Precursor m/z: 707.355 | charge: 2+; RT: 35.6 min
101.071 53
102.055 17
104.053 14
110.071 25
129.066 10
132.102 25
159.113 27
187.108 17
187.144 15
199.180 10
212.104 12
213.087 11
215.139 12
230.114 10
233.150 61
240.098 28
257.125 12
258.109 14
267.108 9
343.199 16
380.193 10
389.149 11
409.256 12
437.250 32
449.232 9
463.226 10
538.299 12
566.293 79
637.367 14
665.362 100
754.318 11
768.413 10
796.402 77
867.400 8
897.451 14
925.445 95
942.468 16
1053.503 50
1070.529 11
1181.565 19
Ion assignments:
132.102,y1+
233.150,y2+
187.108,b2+
437.250,b4+
566.293,b5+
665.362,b6+
796.402,b7+
925.445,b8+
463.226,b8++
1053.503,b9+
1181.565,b10+
215.139,y2-H2O+
343.199,y3-H2O+
159.113,a2+
409.256,a4+
538.299,a5+
637.367,a6+
768.413,a7+
897.451,a8+
212.104,internal QT-H2O
230.114,internal QT
240.098,internal EQ-H2O
257.125,internal QQ
258.109,internal EQ
267.108,internal HE
380.193,internal LHE
389.149,internal MEQ
101.071,immonium Q
102.055,immonium E
104.053,immonium M
110.071,immonium H
Best match: SVLHEVMEQQTL (0.99)
PTMs: none
Protein: DNA replication licensing factor MCM4 (MCM4, P33991)
Organism: Homo sapiens
Precursor neutral mass: 1412.695 Da

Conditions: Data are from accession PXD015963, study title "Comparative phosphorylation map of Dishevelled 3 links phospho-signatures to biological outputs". Organism: Homo sapiens. Sample conditions: strain: HEK293T; material: cells, anti-FLAG immunoprecipitate (DVL3 gel band); genotype: FLAG-DVL3 overexpression; treatment: PLK1 co-expression; extract: unenriched digest. The peptides come from proteins digested with trypsin. Spectra from LTQ Orbitrap Elite, fragmentation method HCD.